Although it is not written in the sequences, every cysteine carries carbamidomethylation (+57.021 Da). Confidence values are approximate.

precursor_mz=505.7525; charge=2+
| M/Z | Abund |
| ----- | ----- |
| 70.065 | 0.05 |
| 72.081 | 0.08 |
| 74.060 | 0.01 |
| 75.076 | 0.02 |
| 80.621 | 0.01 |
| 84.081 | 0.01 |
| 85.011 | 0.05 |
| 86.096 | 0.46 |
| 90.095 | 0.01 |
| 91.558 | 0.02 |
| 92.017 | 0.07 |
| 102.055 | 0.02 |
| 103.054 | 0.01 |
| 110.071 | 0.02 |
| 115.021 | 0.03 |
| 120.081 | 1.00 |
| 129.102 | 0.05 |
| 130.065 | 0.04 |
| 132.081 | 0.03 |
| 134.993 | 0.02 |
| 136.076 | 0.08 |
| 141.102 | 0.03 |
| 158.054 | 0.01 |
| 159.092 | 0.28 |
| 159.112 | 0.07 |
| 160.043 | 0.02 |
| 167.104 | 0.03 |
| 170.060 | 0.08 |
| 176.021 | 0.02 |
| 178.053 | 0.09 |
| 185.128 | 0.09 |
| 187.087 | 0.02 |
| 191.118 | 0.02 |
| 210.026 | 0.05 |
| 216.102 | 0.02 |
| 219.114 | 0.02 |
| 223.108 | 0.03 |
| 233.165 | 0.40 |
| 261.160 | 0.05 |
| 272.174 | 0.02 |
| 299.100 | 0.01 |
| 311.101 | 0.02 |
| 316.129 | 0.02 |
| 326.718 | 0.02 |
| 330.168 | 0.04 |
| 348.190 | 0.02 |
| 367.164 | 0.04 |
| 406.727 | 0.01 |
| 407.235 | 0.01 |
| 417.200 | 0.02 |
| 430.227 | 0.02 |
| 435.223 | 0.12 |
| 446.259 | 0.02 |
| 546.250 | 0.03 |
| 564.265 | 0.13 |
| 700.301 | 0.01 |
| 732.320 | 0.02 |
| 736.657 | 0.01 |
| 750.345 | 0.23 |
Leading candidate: FLWESYR(+10.01)
Chance of being right: 0.98
Modified residues: a heavy SILAC label on R7; Elemental formula: C43[13C]6H65N7[15N]4O12; Calculated monoisotopic mass: 1009.4897 Da; Mass error: +0.8 ppm; Explained intensity: 70%; Backbone bonds with an ion: 5 of 6; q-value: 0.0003; Precursor neutral mass: 1009.490 Da; Residues the ladder does not order: F1-L2
Labelled peaks:
120.081 → Imm-F
86.096 → Imm-L/I
233.165 → a2
159.092 → Imm-W
750.345 → y5
564.265 → y4
435.223 → y3
185.128 → y1
136.076 → Imm-Y
261.160 → b2
367.164 → y5-17(2+)
546.250 → y4-18
316.129 → WE internal
348.190 → y2
102.055 → Imm-E

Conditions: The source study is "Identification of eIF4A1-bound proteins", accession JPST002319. This sample is of Homo sapiens origin. Sample details: strain: HEK293; material: cells; extract: streptavidin pulldown; silac mix: light naive cells vs heavy SBP-tagged eIF4A1-expressing cells. The protease here was trypsin. The instrument was Q Exactive.